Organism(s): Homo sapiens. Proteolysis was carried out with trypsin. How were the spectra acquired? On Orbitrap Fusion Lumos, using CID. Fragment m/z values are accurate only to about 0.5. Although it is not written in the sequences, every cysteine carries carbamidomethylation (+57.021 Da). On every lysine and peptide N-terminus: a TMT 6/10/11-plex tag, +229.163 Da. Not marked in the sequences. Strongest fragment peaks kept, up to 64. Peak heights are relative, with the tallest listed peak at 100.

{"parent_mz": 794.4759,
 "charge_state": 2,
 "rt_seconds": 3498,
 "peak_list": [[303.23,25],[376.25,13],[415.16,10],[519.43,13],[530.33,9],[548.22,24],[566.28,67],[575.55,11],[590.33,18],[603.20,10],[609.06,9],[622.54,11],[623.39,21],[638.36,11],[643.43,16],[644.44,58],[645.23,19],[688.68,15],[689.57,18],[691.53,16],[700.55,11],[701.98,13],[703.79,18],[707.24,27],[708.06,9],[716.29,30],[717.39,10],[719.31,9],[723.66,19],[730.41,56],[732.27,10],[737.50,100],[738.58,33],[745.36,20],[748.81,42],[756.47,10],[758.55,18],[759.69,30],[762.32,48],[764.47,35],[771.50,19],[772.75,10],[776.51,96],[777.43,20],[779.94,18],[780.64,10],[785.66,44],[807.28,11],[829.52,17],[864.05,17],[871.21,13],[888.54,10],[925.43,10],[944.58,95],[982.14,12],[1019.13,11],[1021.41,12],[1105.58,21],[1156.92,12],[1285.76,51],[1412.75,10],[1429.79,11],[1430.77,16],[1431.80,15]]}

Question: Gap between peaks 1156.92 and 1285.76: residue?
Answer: For a gap of 128.84, the match is glutamate (E), with residue mass 129.04.

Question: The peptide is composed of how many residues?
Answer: Peptide length = 9 residues.

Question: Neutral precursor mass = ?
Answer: 1586.937 Da = 2 × (m/z − 1.00728).

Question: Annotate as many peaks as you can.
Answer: 303.23 -> y2, 644.44 -> y5, 888.54 -> y7, 623.39 -> y8++, 700.55 -> b2, 829.52 -> b3, 944.58 -> b4, 1156.92 -> b6, 1285.76 -> b7, 643.43 -> b7++, 785.66 -> precursor-H2O++

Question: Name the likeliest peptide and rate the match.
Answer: LKEDVLEQR, 99%